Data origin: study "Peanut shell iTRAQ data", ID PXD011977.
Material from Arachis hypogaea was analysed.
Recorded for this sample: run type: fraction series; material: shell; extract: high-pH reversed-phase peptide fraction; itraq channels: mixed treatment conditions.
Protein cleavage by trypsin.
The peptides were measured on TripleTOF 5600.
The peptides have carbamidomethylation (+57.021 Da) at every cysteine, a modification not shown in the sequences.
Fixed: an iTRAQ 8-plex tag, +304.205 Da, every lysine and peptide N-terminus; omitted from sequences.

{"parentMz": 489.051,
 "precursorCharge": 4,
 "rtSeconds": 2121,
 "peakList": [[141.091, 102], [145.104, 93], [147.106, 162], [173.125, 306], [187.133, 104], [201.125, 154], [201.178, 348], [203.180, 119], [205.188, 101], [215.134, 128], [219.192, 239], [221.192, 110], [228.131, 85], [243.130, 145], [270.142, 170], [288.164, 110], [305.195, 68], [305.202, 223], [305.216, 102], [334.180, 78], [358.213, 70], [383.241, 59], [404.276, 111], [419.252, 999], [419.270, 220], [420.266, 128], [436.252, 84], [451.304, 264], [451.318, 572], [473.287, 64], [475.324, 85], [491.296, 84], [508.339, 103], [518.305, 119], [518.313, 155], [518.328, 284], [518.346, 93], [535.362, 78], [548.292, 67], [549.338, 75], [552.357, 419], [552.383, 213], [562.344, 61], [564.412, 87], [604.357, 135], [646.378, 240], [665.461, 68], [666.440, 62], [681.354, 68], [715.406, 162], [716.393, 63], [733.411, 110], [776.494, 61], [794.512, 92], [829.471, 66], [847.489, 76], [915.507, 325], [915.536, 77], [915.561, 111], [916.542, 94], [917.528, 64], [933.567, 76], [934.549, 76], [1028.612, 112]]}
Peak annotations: b1 419.25; y1 451.32; b2 518.33; y2 552.36; b3 646.38; y3 665.46; b4-18 715.41; b4-17 716.39; b4 733.41; y4-18 776.49; b5-17 829.47; b6-18 915.51; b7-18 1028.61
Sequences that fit:
1. NVQSLSILEITK (prob. 99%)
PTMs: only the fixed ones | Bonds covered: 7 of 11 | Observed mass: 1952.175 Da | Order not shown by the fragments: L5-E9